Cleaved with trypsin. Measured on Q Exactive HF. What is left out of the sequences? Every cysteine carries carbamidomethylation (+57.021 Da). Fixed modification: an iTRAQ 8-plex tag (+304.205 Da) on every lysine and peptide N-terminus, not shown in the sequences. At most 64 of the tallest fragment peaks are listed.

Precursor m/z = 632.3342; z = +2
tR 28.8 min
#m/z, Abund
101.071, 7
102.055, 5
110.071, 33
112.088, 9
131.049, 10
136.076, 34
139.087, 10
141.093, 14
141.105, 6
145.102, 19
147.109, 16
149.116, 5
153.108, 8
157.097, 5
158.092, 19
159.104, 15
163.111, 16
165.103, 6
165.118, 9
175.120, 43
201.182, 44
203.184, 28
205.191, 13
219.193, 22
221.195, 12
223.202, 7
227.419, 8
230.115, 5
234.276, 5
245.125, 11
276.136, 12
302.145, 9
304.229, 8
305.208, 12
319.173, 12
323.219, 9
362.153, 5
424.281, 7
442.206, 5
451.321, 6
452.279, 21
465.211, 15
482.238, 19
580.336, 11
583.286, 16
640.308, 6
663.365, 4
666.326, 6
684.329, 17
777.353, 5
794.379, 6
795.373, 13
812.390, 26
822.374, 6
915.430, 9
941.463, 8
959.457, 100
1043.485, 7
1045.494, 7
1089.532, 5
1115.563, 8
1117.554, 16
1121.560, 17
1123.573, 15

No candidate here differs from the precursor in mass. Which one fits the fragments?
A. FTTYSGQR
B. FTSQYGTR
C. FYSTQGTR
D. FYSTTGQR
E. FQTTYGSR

Chosen: E (FQTTYGSR). Matched b and y ions per candidate: 4 for A, 4 for B, 4 for C, 4 for D and 9 for E.

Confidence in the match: near certain, 99%
Ion assignments: 101.071 immonium Q | 112.088 immonium R-NH3 | 136.076 immonium Y | 158.092 y1-NH3 | 175.120 y1 | 245.125 y2-NH3 | 302.145 y3-NH3 | 319.173 y3 | 424.281 a1 | 452.279 b1 | 465.211 y4-NH3 | 482.238 y4 | 580.336 b2 | 583.286 y5 | 663.365 b3-H2O | 666.326 y6-H2O | 684.329 y6 | 794.379 y7-H2O | 795.373 y7-NH3 | 812.390 y7 | 1089.532 b7